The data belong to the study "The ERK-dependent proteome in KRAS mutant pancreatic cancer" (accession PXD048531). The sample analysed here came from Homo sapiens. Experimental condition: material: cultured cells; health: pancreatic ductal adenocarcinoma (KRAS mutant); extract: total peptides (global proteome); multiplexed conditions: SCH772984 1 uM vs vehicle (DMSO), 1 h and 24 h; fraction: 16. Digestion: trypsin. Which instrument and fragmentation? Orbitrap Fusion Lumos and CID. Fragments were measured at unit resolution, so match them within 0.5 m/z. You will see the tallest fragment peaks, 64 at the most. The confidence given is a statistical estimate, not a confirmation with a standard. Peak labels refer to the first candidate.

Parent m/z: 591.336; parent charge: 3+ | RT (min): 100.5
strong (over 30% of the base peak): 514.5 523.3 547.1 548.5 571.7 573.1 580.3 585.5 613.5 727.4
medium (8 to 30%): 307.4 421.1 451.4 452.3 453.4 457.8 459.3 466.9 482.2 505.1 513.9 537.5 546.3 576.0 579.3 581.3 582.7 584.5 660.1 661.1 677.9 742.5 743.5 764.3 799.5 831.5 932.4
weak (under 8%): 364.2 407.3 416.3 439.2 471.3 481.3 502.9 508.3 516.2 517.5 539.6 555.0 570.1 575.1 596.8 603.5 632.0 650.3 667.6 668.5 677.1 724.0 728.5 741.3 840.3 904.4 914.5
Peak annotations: y5++ = 307.4 | y6++ = 364.2 | y7++ = 421.1 | y8++ = 471.3 | b6-H2O++ = 514.5 | y4 = 516.2 | b6++ = 523.3 | b7++ = 580.3 | prec-H2O+++ = 585.5 | y5 = 613.5 | b3-H2O = 650.3 | b3 = 668.5 | y6 = 727.4 | y6 13C = 728.5 | b11++ = 799.5 | b4 = 831.5 | b5-H2O = 914.5 | b5 = 932.4
Possible sequences:
1. (tmtpro)-YLSYTLNPDLIR	99%
Formula: C76[13C]7H131N17[15N]2O23
Explained intensity: 46%
Bond coverage: 7 of 11
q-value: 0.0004
Taxon: Homo sapiens
Residues whose order the peaks leave open: Y1-S3, D9-I11